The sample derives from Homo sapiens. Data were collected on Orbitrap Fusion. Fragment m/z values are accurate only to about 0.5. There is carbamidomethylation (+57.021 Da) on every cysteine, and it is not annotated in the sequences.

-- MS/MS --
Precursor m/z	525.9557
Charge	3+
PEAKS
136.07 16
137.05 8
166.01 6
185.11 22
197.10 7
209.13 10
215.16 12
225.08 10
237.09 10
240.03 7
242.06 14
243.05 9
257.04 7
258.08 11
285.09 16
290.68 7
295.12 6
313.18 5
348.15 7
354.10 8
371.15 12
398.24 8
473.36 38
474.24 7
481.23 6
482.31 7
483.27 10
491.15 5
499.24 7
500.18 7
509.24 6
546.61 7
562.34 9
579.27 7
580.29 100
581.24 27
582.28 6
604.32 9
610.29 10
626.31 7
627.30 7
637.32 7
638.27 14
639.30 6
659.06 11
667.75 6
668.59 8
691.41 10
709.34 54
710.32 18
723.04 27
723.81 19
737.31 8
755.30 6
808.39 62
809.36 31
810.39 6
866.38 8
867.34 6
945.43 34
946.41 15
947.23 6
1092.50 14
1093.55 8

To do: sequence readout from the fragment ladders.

Precursor m/z 525.9557, charge 3+, neutral mass 1574.845 Da.

y ions, from the C-terminus, starting at water plus a proton (19.018):
y? 185.11: +166.09 = a gap that this step does not resolve
y? 313.18: +128.07 = K/Q
y? 483.27: +170.09 = a gap that fits A + V, or G + L/I (order open)
y? 580.29: +97.02 = P
y? 709.34: +129.05 = E
y? 808.39: +99.05 = V
y? 945.43: +137.04 = H
y? 1092.50: +147.07 = F
Gap between the last y ion and the whole peptide (MH+): 483.35 = a gap that this step does not resolve

b series, N-terminal end first, starting from the mass of a proton (1.007):
b2 242.06: +241.05 = a gap that fits K/Q + L/I (order open)
b3 371.15: +129.09 = E

b 371.15 plus y 1092.50 differs from the neutral mass plus two protons by 113.21 = L/I

Putting the steps together: <241.05>ELFHVEP<170.09>(K/Q)<166.09>. This is not a full sequence. Leu and Ile weigh the same, so both are written L.

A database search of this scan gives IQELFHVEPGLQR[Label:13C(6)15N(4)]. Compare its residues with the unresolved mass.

241.05 = IQ (calculated 241.143)
170.09 = GL (calculated 170.106)
166.09 = R[Label:13C(6)15N(4)] (calculated 166.109)
Calculated mass 1574.844 Da; observed 1574.845 Da.

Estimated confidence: 99%
Ion assignments: 185.11 -> y1, 313.18 -> y2, 483.27 -> y4, 580.29 -> y5, 290.68 -> y5^2, 709.34 -> y6, 808.39 -> y7, 945.43 -> y8, 473.36 -> y8^2, 1092.50 -> y9, 667.75 -> y11^2, 242.06 -> b2, 371.15 -> b3, 295.12 -> y2-18, 562.34 -> y5-18, 723.04 -> y12-18^2, 225.08 -> b2-17, 354.10 -> b3-17, 581.24 -> y5 13C, 710.32 -> y6 13C, 809.36 -> y7 13C, 946.41 -> y8 13C